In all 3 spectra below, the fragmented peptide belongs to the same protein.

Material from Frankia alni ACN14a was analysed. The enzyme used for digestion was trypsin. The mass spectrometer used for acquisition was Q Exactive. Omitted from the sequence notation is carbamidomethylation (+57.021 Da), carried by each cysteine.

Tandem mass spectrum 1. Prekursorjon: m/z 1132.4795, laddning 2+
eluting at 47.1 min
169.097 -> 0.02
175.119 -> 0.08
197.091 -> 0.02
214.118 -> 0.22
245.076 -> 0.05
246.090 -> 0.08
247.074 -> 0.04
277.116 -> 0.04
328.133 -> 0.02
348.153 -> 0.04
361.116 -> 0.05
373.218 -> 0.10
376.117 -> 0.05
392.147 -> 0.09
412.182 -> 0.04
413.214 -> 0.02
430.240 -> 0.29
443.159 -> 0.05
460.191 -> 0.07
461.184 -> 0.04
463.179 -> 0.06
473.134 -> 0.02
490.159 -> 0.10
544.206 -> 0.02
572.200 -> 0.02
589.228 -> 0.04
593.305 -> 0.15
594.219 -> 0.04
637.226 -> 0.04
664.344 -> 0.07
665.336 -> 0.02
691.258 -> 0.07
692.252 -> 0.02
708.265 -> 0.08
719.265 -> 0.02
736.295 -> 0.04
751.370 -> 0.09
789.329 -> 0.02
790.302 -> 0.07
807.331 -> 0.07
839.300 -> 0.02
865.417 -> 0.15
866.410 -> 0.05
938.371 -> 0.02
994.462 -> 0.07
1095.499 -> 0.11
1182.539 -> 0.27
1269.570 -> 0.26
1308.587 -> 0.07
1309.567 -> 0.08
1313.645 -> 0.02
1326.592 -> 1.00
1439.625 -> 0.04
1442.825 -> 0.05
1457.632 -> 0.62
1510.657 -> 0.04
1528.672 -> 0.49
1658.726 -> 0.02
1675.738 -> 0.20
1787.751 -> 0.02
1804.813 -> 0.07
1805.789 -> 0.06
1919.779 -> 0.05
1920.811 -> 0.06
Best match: VNMDEFAMGSSTENSAYGPTR
ID confidence: 0.99
Competing matches: -
Explained peaks:
175.12 y1
373.22 y3
430.24 y4
593.31 y5
664.34 y6
751.37 y7
865.42 y8
994.46 y9
1095.50 y10
1182.54 y11
1269.57 y12
1326.59 y13
1457.63 y14
1528.67 y15
1675.74 y16
214.12 b2
460.19 b4
589.23 b5
736.30 b6
807.33 b7
938.37 b8
413.21 y4-NH3
1308.59 y13-H2O
1309.57 y13-NH3
1439.63 y14-H2O
1510.66 y15-H2O
1658.73 y16-NH3
1787.75 y17-NH3
197.09 b2-NH3
328.13 b3-NH3
443.16 b4-NH3
572.20 b5-NH3
719.27 b6-NH3
789.33 b7-H2O
790.30 b7-NH3
245.08 internal DE
246.09 internal NM
247.07 internal MD
277.12 internal EF
348.15 internal EFA
361.12 internal NMD
376.12 internal MDE
392.15 internal DEF
463.18 internal DEFA
490.16 internal NMDE

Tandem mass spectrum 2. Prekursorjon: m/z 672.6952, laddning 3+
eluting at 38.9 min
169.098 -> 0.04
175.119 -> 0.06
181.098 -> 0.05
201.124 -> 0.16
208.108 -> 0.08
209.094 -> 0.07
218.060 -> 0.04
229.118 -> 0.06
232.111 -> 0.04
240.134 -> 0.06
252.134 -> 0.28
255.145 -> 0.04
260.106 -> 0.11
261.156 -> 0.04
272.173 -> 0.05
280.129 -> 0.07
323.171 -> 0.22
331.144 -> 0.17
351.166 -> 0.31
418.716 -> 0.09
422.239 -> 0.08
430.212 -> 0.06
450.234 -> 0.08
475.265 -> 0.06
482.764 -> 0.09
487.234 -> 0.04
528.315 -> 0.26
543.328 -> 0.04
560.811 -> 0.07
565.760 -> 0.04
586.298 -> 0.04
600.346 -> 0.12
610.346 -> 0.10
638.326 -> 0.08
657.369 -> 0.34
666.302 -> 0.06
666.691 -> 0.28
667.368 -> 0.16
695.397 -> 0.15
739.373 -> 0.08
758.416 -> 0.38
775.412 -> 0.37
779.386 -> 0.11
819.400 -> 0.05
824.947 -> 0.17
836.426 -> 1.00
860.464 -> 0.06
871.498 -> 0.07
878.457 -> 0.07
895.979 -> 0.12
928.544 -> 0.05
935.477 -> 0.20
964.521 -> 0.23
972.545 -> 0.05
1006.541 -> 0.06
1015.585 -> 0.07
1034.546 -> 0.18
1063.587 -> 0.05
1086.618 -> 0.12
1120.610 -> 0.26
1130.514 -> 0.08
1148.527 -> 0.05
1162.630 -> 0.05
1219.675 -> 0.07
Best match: QPAAVCGLVGVKPTYGGVSR
ID confidence: 0.99
Competing matches: -
Explained peaks:
175.12 y1
475.27 y5
638.33 y6
739.37 y7
836.43 y8
418.72 y8^2
964.52 y9
482.76 y9^2
1063.59 y10
1120.61 y11
560.81 y11^2
1219.68 y12
610.35 y12^2
695.40 y14^2
775.41 y15^2
824.95 y16^2
860.46 y17^2
895.98 y18^2
819.40 y8-NH3
208.11 b2-H2O
209.09 b2-NH3
280.13 b3-NH3
351.17 b4-NH3
450.23 b5-NH3
666.30 b7-H2O
779.39 b8-H2O
878.46 b9-H2O
935.48 b10-H2O
1034.55 b11-H2O
1162.63 b12-H2O
666.69 prec-H2O^3
169.10 internal PA
218.06 internal CG
232.11 internal VC-CO
240.13 internal PAA
260.11 internal VC
331.14 internal AVC
430.21 internal VCGL
Likely co-fragmented peptide: DLGTGKEQSMTITGGSALPR [z=3] - b2 229.12, y2 272.17, y5 543.33, y6 600.35, y7 657.37, y8 758.42, y9 871.50, y10 972.55, b11 1148.53

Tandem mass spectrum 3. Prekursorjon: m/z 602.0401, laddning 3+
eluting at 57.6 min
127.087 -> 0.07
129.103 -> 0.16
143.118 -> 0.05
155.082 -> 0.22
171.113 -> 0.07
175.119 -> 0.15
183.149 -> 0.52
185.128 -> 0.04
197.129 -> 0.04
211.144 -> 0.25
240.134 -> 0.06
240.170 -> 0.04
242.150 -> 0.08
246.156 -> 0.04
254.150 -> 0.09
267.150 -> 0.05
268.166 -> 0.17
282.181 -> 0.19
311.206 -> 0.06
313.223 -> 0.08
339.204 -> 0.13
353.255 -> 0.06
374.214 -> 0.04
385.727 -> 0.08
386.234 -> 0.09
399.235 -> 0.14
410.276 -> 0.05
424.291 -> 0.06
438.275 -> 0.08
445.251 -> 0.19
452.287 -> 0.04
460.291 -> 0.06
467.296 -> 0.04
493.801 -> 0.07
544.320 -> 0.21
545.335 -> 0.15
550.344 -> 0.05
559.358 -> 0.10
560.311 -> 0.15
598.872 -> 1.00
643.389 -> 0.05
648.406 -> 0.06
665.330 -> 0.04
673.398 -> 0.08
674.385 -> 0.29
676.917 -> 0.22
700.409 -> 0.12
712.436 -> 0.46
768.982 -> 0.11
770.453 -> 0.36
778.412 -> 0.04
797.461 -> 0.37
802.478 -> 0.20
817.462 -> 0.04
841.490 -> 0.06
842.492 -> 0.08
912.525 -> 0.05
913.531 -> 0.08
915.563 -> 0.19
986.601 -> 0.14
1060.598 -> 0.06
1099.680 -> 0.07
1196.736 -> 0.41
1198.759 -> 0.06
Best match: LGPLAGVPLALKDVLTAR
ID confidence: 0.99
Competing matches: -
Explained peaks:
175.12 y1
246.16 y2
460.29 y4
559.36 y5
674.39 y6
802.48 y7
915.56 y8
986.60 y9
493.80 y9^2
1099.68 y10
550.34 y10^2
1196.74 y11
598.87 y11^2
648.41 y12^2
676.92 y13^2
712.44 y14^2
768.98 y15^2
545.34 y16^3
171.11 b2
268.17 b3
452.29 b5
143.12 a2
240.17 a3
424.29 a5
127.09 internal GP-CO
155.08 internal GP
183.15 internal PL-CO
185.13 internal LA
197.13 internal VP
211.14 internal PL
242.15 internal LAG
254.15 internal GVP
282.18 internal PLA
313.22 internal ALK
339.20 internal GPLA
438.28 internal PLAGV
Likely co-fragmented peptide: GSLSGAVGLFAAPLSQVAR [z=3] - y6 673.40, y7 770.45, y8 841.49, y9 912.53

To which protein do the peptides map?
Glutamyl-tRNA(Gln) amidotransferase subunit A (gatA, Q0RDI2).

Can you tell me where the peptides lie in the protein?
LGPLAGVPLALKDVLTAR (93-110), VNMDEFAMGSSTENSAYGPTR (147-167), QPAAVCGLVGVKPTYGGVSR (206-225).

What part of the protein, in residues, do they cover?
11% (59 of 519 residues).